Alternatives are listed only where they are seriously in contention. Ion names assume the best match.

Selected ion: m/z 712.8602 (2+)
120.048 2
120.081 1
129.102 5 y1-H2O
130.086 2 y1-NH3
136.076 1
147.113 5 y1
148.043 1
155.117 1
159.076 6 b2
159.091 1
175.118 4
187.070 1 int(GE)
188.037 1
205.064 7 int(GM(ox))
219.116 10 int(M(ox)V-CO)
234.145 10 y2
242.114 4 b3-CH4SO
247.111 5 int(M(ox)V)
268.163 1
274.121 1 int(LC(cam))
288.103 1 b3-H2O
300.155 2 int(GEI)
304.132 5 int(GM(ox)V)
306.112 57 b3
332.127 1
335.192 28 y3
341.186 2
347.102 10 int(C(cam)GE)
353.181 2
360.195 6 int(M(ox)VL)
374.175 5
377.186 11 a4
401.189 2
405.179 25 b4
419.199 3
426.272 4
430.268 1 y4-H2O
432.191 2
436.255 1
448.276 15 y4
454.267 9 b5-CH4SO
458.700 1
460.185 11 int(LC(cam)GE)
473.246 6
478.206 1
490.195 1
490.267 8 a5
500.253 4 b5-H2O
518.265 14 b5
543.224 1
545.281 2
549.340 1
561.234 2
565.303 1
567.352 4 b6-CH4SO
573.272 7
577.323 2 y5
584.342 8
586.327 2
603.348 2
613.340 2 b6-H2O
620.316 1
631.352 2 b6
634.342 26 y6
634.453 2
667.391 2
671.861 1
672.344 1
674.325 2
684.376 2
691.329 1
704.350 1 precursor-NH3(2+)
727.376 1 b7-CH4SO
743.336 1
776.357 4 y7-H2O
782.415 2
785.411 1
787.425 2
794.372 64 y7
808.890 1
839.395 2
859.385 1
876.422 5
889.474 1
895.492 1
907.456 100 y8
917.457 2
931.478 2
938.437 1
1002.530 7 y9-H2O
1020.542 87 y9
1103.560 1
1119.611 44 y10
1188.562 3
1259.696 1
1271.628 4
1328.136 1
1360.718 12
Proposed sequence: TGM(ox)VLLC(cam)GEITSK
Match probability: 0.99
Calculated mass: 1423.7051 Da
Error: +0.5 ppm
Backbone bonds with an ion: 11 of 12
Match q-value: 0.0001
Measured neutral mass: 1423.706 Da

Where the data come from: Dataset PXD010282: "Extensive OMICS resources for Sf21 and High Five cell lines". Organisms in this study: Spodoptera frugiperda and Trichoplusia ni. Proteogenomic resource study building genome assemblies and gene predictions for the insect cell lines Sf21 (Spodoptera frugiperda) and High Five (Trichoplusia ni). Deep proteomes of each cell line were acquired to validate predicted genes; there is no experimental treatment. Experimental condition: strain: High Five; material: cells; extract: tryptic peptides, high pH reversed-phase prefractionated; method: MaxQuant Andromeda peak list, HCD FTMS. The proteins underwent trypsin digestion. Note that fragments of known charge are reported as if singly charged.